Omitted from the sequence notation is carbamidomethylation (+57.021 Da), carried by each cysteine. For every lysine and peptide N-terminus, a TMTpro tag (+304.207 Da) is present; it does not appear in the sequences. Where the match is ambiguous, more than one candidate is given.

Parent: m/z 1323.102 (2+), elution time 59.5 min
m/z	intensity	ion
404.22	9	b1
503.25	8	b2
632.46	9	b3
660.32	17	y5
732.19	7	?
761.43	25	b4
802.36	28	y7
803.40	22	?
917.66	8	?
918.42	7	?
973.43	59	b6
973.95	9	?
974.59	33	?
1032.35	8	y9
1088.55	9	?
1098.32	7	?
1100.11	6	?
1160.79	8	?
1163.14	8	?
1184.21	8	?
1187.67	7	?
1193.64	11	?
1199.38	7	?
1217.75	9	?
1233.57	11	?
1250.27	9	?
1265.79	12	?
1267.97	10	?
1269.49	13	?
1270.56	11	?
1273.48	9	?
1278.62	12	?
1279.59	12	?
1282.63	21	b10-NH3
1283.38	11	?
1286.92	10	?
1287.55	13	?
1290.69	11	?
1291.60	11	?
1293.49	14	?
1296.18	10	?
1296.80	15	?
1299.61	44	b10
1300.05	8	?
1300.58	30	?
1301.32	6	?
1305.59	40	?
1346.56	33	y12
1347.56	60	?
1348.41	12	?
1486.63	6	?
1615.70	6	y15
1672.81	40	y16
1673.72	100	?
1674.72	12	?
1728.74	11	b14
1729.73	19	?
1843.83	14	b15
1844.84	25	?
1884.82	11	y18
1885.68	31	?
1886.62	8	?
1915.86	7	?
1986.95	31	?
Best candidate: VVEEPDGGPDGEQDDAAPCDLR
How sure: 0.99
Theoretical neutral mass: 2644.1883 Da | Intensity explained: 31% | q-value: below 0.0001 | Species: Streptomyces formicae | Observed mass: 2644.189 Da | Order taken from the database: P5-D6, G8-D10, G11-Q13, P18-R22

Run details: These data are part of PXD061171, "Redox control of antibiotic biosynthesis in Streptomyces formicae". Source species: Streptomyces formicae. Recorded for this sample: material: whole-cell biomass; medium: SFM agar; time: 5 days growth. Digestion protease: trypsin. Spectra were recorded on Orbitrap Eclipse using CID fragmentation. Fragment m/z values are accurate only to about 0.5.